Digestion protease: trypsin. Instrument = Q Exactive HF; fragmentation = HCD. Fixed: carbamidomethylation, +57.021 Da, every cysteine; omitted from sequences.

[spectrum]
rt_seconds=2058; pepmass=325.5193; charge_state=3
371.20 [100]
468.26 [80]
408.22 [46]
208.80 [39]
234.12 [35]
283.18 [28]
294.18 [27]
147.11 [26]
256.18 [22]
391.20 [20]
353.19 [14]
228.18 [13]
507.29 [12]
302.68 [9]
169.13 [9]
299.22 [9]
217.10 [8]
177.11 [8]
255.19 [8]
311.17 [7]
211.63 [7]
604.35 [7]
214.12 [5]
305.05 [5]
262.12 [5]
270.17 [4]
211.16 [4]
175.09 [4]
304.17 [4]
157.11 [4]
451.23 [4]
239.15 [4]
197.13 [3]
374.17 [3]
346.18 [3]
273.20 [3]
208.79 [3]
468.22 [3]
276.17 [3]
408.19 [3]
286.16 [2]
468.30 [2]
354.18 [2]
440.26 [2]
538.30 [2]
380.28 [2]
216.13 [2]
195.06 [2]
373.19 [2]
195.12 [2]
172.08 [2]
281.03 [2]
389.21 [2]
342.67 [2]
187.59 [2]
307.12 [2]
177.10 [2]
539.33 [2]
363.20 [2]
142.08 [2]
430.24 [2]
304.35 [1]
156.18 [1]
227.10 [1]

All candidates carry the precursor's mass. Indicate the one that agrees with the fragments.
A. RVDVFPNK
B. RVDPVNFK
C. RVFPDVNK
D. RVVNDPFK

B, i.e. RVDPVNFK. Ion matches (b and y): 5 for A, 9 for B, 2 for C and 3 for D.

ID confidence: 99%
Explained peaks: y1+ 147.11, int PV-CO 169.13, b3-H2O++ 177.10, int PV 197.13, int VN 214.12, a2+ 228.18, int NF-CO 234.12, b2-NH3+ 239.15, b2+ 256.18, int NF 262.12, y2-H2O+ 276.17, y2+ 294.18, y5++ 302.68, int PVN 311.17, b3-H2O+ 353.19, b3-NH3+ 354.18, b3+ 371.20, y3-NH3+ 391.20, y3+ 408.22, a4+ 440.26, b4-NH3+ 451.23, b4+ 468.26, y4+ 507.29, y5+ 604.35